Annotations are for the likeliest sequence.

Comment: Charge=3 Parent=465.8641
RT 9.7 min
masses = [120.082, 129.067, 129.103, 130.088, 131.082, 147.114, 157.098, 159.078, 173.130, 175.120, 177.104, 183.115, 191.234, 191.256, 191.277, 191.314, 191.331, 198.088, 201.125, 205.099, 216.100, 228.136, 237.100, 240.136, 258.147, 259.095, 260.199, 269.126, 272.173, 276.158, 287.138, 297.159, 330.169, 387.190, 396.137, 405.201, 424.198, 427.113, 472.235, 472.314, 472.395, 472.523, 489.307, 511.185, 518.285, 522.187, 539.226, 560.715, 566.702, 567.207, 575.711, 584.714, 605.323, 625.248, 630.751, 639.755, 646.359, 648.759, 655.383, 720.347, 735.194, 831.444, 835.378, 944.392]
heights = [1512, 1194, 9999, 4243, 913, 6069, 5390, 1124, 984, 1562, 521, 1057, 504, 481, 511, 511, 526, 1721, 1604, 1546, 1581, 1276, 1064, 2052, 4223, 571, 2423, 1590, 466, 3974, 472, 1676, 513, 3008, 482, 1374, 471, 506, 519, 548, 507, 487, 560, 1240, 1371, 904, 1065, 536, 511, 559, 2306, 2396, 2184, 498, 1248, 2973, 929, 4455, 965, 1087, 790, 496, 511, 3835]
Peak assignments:
147.114,y1 +K
276.158,y2 +E
405.201,y3 +E
518.285,y4 +L
605.323,y5 +S
720.347,y6 +D
648.759,y12^2
157.098,b2 +VG
228.136,b3 +A
396.137,b8^2
560.715,b11^2 +SLE
130.088,y1-NH3
258.147,y2-H2O
387.190,y3-H2O
639.755,y12-H2O^2
297.159,b4-H2O
129.103,a2
129.067,int GA
131.082,int AS-CO
159.078,int AS
173.130,int SL-CO
183.115,int SL-H2O
198.088,int GAS-H2O
201.125,int SL
216.100,int GAS
259.095,int EE
287.138,int GASA
330.169,int SLE
Peptide: VGASAHDDSLEEK + a calcium ion in place of two protons (+37.947 Da) (site open)
Probability correct: 0.90
Observed mass: 1394.570 Da

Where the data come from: Sample species: Homo sapiens. Experimental condition: strain: HEK293T; material: cells; treatment: mitomycin C; dose: 100 ng/ml; time: 24 h; extract: tandem affinity purification (streptavidin and S-protein beads). Protease for the digest: trypsin. Precursors were fragmented using HCD; instrument: Q Exactive.